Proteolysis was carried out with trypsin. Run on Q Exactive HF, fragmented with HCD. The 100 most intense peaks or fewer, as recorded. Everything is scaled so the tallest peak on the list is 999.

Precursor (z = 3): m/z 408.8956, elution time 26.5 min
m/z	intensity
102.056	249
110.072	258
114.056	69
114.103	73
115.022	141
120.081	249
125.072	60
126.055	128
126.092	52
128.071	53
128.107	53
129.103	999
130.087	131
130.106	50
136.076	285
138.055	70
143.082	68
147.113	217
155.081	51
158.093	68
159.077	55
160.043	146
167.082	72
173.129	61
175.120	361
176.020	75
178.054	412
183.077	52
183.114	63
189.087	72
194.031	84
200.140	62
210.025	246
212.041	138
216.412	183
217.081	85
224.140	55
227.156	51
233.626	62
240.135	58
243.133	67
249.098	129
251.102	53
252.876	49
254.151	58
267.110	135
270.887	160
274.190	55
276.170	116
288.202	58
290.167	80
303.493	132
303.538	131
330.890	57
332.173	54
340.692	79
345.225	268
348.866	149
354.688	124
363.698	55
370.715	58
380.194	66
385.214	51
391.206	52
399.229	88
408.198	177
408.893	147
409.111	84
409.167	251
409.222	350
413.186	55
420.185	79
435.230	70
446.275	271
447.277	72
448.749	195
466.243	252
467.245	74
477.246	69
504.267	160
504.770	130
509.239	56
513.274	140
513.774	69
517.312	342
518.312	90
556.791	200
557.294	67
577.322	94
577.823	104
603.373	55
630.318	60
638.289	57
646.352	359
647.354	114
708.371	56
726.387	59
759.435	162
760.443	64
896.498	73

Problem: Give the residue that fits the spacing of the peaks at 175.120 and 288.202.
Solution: Here the gap is 113.082, a match for leucine or isoleucine (L/I) with its residue mass of 113.084.

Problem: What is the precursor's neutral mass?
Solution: A neutral mass of 1223.665 Da follows from (m/z − 1.00728) × 3.

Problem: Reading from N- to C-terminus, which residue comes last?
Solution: It is arginine (R).

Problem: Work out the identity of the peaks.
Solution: 175.120: y1, 646.352: y6, 517.312: y5, 446.275: y4, 345.225: y3, 110.072: Imm-H, 466.243: b4, 102.056: Imm-E, 448.749: y8^2, 759.435: y7, 504.267: y9-18^2, 513.274: y9^2, 504.770: y9-18^2+i, 354.688: b6^2, 647.354: y6+i, 577.823: y10^2+i, 577.322: y10^2, 518.312: y5+i, 290.167: b5^2, 467.245: b4+i, 896.498: y8, 447.277: y4+i, 513.774: y9^2+i, 158.093: y1-17, 380.194: internal EHL, 760.443: y7+i, 183.114: b2-17, 200.140: b2, 233.626: b4^2, 288.202: y2, 509.239: internal EHLE, 708.371: b6, 385.214: y10^3

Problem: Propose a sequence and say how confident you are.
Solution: AKEHLEATGLR [0.99]